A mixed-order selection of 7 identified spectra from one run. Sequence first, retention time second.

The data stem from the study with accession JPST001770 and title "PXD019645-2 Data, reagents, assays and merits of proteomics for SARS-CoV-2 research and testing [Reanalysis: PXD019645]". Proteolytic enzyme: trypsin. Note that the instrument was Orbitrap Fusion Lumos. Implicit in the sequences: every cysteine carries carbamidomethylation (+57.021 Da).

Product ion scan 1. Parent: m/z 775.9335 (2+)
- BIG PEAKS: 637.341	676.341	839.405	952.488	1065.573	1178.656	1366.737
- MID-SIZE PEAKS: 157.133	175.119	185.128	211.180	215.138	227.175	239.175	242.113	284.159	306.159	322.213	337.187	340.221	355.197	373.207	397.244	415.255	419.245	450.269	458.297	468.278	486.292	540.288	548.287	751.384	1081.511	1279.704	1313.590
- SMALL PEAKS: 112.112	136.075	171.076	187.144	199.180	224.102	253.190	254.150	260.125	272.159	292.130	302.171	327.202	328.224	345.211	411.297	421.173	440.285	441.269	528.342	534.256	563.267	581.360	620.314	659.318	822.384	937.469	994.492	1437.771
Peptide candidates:
1. IASTLLLYQELMR, 0.99
Peak assignments: 136.075 [immonium Y], 157.133 [a2], 175.119 [y1], 185.128 [b2], 187.144 [internal TL-CO], 199.180 [internal LL-CO], 215.138 [internal TL], 227.175 [internal LL], 242.113 [internal AST-H2O], 254.150 [b3-H2O], 260.125 [internal AST], 272.159 [b3], 284.159 [internal STL-H2O], 292.130 [internal YQ], 302.171 [internal STL], 306.159 [y2], 328.224 [internal TLL], 345.211 [a4], 355.197 [b4-H2O], 373.207 [b4], 415.255 [internal STLL], 419.245 [y3], 421.173 [internal YQE], 458.297 [a5], 468.278 [b5-H2O], 486.292 [b5], 534.256 [internal LYQE], 548.287 [y4], 581.360 [b6-H2O], 659.318 [y5-NH3], 676.341 [y5], 822.384 [y6-NH3], 839.405 [y6], 952.488 [y7], 1065.573 [y8], 1178.656 [y9], 1279.704 [y10], 1366.737 [y11], 1437.771 [y12]
RT: 15.6 min

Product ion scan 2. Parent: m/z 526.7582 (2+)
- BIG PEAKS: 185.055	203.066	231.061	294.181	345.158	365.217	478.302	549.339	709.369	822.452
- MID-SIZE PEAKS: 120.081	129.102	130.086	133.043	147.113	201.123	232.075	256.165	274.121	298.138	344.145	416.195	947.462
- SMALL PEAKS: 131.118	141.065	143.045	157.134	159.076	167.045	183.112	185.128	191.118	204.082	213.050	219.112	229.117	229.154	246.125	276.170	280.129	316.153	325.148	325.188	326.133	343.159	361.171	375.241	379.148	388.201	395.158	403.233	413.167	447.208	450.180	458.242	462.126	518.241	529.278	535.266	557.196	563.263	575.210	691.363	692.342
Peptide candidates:
1. DDLCALAFK, 0.99
Peak assignments: 120.081 [immonium F], 129.102 [y1-H2O], 130.086 [y1-NH3], 133.043 [immonium C(cam)], 147.113 [y1], 157.134 [internal AL-CO], 185.128 [internal AL], 191.118 [internal AF-CO], 201.123 [internal DL-CO], 203.066 [a2], 213.050 [b2-H2O], 219.112 [internal AF], 229.117 [internal DL], 231.061 [b2], 232.075 [internal CA], 246.125 [internal LC-CO], 256.165 [internal ALA], 274.121 [internal LC], 276.170 [y2-H2O], 294.181 [y2], 316.153 [a3], 326.133 [b3-H2O], 344.145 [b3], 345.158 [internal LCA], 365.217 [y3], 403.233 [internal ALAF], 416.195 [internal CALA], 458.242 [internal LCAL], 478.302 [y4], 518.241 [precursor-NH3++], 549.339 [y5], 557.196 [b5-H2O], 575.210 [b5], 692.342 [y6-NH3], 709.369 [y6], 822.452 [y7]
RT: 11.9 min

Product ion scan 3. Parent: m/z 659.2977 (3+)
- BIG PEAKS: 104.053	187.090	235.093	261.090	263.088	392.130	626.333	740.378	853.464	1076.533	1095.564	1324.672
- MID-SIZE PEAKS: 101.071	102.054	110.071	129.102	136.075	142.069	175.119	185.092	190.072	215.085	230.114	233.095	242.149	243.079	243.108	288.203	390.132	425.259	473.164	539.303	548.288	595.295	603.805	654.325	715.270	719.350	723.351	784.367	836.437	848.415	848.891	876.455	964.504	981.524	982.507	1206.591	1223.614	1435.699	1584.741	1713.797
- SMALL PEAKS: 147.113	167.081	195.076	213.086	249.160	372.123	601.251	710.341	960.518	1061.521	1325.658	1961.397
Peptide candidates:
1. MMEMETQNQINSNHLR, 0.99
Peak assignments: 101.071 [immonium Q], 102.054 [immonium E], 104.053 [immonium M], 110.071 [immonium H], 175.119 [y1], 230.114 [internal TQ], 233.095 [internal ME-CO], 235.093 [a2], 242.149 [internal QI], 243.079 [internal ME-H2O], 243.108 [internal QN], 261.090 [internal ME], 263.088 [b2], 288.203 [y2], 372.123 [internal EME-H2O], 390.132 [internal EME], 392.130 [b3], 425.259 [y3], 539.303 [y4], 548.288 [y9++], 603.805 [y10-NH3++], 626.333 [y5], 654.325 [y11-NH3++], 723.351 [y6-NH3], 740.378 [y6], 784.367 [y13-NH3++], 836.437 [y7-NH3], 848.891 [y14-NH3++], 853.464 [y7], 964.504 [y8-NH3], 981.524 [y8], 1095.564 [y9], 1206.591 [y10-NH3], 1223.614 [y10], 1324.672 [y11], 1435.699 [y12-H2O], 1584.741 [y13], 1713.797 [y14]
RT: 7.4 min

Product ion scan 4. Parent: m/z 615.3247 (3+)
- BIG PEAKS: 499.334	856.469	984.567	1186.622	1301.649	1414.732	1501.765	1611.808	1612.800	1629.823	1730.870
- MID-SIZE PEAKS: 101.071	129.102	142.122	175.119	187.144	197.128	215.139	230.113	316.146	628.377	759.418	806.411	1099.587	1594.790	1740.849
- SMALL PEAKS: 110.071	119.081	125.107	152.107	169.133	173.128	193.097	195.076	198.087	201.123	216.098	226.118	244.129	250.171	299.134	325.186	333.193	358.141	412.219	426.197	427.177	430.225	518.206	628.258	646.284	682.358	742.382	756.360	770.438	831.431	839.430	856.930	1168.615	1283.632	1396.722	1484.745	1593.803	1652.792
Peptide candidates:
1. LTQSLDSDKPMEPVKR, 0.99
Peak assignments: 101.071 [immonium Q], 173.128 [internal SL-CO], 175.119 [y1], 187.144 [a2], 197.128 [b2-H2O], 198.087 [internal QS-H2O], 201.123 [internal SL], 215.139 [b2], 216.098 [internal QS], 230.113 [internal TQ], 244.129 [internal DK], 250.171 [y4++], 325.186 [b3-H2O], 358.141 [internal PME], 412.219 [b4-H2O], 430.225 [b4], 499.334 [y4], 628.377 [y5], 682.358 [internal PMEPVK], 759.418 [y6], 806.411 [y14-H2O++], 856.469 [y7], 856.930 [y15-H2O++], 984.567 [y8], 1099.587 [y9], 1168.615 [y10-H2O], 1186.622 [y10], 1283.632 [y11-H2O], 1301.649 [y11], 1396.722 [y12-H2O], 1414.732 [y12], 1484.745 [y13-NH3], 1501.765 [y13], 1611.808 [y14-H2O], 1612.800 [y14-NH3], 1629.823 [y14], 1730.870 [y15]
RT: 5.9 min

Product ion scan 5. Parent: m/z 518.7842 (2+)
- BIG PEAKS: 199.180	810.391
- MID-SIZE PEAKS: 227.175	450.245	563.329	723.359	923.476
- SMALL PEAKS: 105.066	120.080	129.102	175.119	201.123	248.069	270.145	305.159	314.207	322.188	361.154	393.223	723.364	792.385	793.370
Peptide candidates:
1. LISCLGAFR, 0.99
Peak assignments: 120.080 [immonium F], 175.119 [y1], 199.180 [a2], 201.123 [internal IS], 227.175 [b2], 248.069 [internal SC], 305.159 [y2-NH3], 314.207 [b3], 322.188 [y2], 361.154 [internal ISC], 393.223 [y3], 450.245 [y4], 563.329 [y5], 723.359 [y6], 792.385 [y7-H2O], 793.370 [y7-NH3], 810.391 [y7], 923.476 [y8]
RT: 10.7 min

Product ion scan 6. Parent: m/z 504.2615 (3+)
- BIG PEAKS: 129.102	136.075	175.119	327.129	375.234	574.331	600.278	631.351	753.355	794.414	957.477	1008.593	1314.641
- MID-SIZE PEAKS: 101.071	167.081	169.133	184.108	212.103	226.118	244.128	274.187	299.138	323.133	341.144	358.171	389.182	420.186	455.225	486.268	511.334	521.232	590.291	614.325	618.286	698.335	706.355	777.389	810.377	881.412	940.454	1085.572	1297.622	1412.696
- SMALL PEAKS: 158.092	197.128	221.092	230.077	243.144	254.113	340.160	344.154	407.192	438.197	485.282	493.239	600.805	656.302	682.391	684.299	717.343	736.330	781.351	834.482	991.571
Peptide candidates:
1. VPNDKYYGAQTVR, 0.99
Peak assignments: 101.071 [immonium Q], 136.075 [immonium Y], 158.092 [y1-NH3], 169.133 [a2], 175.119 [y1], 184.108 [internal PN-CO], 197.128 [b2], 212.103 [internal PN], 221.092 [internal YG], 230.077 [internal ND], 243.144 [y4-H2O++], 244.128 [internal DK], 274.187 [y2], 327.129 [internal PND], 358.171 [internal NDK], 375.234 [y3], 407.192 [internal DKY], 420.186 [internal YGAQ], 455.225 [internal KYY], 485.282 [y4-H2O], 486.268 [y4-NH3], 521.232 [internal NDKY], 574.331 [y5], 600.805 [y10++], 614.325 [y6-NH3], 618.286 [internal PNDKY], 631.351 [y6], 706.355 [y12++], 777.389 [y7-NH3], 781.351 [internal PNDKYY], 794.414 [y7], 940.454 [y8-NH3], 957.477 [y8], 1085.572 [y9], 1297.622 [y11-NH3], 1314.641 [y11]
RT: 5.2 min

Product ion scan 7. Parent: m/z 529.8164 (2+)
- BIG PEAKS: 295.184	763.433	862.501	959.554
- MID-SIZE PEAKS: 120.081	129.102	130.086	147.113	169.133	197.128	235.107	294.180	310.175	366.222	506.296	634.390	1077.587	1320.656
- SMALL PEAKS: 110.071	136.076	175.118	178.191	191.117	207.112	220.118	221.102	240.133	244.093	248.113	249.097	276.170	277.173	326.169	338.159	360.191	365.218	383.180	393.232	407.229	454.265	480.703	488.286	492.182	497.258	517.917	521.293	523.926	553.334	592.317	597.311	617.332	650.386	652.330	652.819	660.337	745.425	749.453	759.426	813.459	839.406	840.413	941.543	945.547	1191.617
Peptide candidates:
1. VPVEKPVYK, 0.99
Peak assignments: 129.102 [y1-H2O], 130.086 [y1-NH3], 136.076 [immonium Y], 147.113 [y1], 169.133 [a2], 197.128 [b2], 277.173 [b5++], 310.175 [y2], 326.169 [internal PVE], 360.191 [internal PVY], 366.222 [b7-H2O++], 407.229 [b4-H2O], 454.265 [internal PVEK], 488.286 [y4-H2O], 506.296 [y4], 553.334 [b5], 634.390 [y5], 650.386 [b6], 745.425 [y6-H2O], 749.453 [b7], 763.433 [y6], 862.501 [y7], 941.543 [y8-H2O], 959.554 [y8]
RT: 4.4 min